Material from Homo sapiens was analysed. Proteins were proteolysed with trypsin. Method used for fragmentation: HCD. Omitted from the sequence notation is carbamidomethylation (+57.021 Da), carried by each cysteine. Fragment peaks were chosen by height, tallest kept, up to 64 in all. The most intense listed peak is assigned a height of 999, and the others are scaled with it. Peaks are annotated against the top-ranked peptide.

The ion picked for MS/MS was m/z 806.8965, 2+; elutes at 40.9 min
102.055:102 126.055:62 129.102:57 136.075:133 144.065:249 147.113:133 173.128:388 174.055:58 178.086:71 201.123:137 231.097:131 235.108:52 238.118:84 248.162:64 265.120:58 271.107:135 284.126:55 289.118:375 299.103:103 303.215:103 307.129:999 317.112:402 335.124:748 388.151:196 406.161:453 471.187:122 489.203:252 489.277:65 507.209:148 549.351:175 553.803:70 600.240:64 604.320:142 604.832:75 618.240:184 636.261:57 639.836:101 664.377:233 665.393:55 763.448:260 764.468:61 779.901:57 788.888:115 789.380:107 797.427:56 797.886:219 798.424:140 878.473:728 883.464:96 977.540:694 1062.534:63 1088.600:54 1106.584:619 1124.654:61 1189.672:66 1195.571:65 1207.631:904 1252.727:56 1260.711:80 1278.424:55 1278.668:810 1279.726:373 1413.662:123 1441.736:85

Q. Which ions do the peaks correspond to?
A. y1 +K (147.11); y2 +R (303.22); y4 +FV (549.35); y5 +D (664.38); y6 +V (763.45); y7 +D (878.47); y8 +V (977.54); y8 2+ (489.28); y9 +E (1106.58); y10 +T (1207.63); y10 2+ (604.32); y11 +A (1278.67); y11 2+ (639.84); y12 +Y (1441.74); b2 +[Acetyl]-EY (335.12); b3 +A (406.16); b4 +T (507.21); y1-H2O (129.10); b2-H2O (317.11); b3-H2O (388.15); b4-H2O (489.20); b5-H2O (618.24); a1 (144.07); a2 (307.13); prec-H2O 2+ (797.89); internal TE (231.10); internal YA (235.11); imm E (102.06); imm Y (136.08)

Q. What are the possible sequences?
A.
* [Acetyl]-EYATEVDVDFVRK - 99%

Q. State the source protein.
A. AP-1 complex subunit beta-1 (AP1B1, Q10567), residues 360 to 372; the same sequence is also encoded elsewhere (other genes: 1).

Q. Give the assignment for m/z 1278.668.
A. The peak at m/z 1278.668 belongs to y11, i.e. the last 11 residues (ATEVDVDFVRK), charge 1+.

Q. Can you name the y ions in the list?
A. y1, y2, y4, y5, y6, y7, y8, y9, y10, y11 and y12.